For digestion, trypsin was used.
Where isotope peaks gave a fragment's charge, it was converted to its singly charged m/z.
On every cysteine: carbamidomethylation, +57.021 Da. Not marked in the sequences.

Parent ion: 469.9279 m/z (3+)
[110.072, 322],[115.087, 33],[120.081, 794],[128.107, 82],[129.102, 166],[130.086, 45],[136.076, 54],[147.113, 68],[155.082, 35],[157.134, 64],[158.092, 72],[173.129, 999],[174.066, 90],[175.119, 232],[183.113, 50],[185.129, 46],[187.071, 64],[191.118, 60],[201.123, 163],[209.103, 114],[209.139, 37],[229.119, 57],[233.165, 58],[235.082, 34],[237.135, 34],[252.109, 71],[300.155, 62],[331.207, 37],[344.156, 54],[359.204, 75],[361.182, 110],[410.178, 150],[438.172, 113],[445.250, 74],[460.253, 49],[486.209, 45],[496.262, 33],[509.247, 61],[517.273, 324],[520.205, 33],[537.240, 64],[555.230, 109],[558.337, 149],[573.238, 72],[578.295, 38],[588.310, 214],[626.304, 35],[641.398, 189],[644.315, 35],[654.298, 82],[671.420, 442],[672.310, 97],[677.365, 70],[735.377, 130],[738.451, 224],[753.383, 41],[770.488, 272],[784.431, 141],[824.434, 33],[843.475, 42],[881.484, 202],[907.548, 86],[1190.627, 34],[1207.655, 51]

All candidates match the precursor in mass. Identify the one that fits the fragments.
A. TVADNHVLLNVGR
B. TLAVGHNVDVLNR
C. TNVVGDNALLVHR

A - TVADNHVLLNVGR. Matched b and y ions per candidate: 9 for A, 1 for B and 1 for C.

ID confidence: very high, 99%
What each peak is: 110.072 [imm(H)]; 158.092 [y1-17]; 173.129 [a2]; 175.119 [y1]; 183.113 [b2-18]; 201.123 [b2]; 331.207 [y3]; 438.172 [internal ADNH]; 445.250 [y4]; 558.337 [y5]; 671.420 [y6]; 770.488 [y7]; 907.548 [y8]; 1190.627 [y11-17]; 1207.655 [y11]